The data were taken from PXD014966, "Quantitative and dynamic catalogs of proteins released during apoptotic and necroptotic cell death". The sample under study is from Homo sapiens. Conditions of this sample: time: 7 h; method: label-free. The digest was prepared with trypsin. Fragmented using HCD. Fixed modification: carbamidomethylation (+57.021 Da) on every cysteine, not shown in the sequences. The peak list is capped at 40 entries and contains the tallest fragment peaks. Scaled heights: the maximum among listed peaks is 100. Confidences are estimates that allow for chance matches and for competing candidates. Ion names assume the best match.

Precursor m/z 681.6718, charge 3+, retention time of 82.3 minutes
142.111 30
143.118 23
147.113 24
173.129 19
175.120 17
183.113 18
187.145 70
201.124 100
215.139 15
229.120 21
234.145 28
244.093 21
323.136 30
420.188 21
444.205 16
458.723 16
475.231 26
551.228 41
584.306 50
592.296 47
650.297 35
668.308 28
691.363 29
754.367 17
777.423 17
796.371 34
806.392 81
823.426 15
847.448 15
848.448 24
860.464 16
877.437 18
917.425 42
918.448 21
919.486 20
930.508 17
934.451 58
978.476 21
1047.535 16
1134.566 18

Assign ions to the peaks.
| m/z | ion |
|---|---|
| 147.113 | y(1) +K |
| 234.145 | y(2) +S |
| 592.296 | y(5) +TQE |
| 691.363 | y(6) +V |
| 806.392 | y(7) +D |
| 934.451 | y(8) +Q |
| 1047.535 | y(9) +I |
| 1134.566 | y(10) +S |
| 668.308 | b(6) |
| 796.371 | b(7) +Q |
| 917.425 | y(8)-17 |
| 458.723 | y(8)-18^2 |
| 323.136 | b(3)-18 |
| 420.188 | b(4)-18 |
| 551.228 | b(5)-18 |
| 650.297 | b(6)-18 |
| 978.476 | b(9)-18 |
| 173.129 | LS-28 internal |
| 183.113 | LS-18 internal |
| 201.124 | LS internal |
| 244.093 | QD internal |

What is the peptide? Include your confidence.
EPNPMVQLSIQDVTQESK
Chance of being right: 99%
Other contenders: nothing close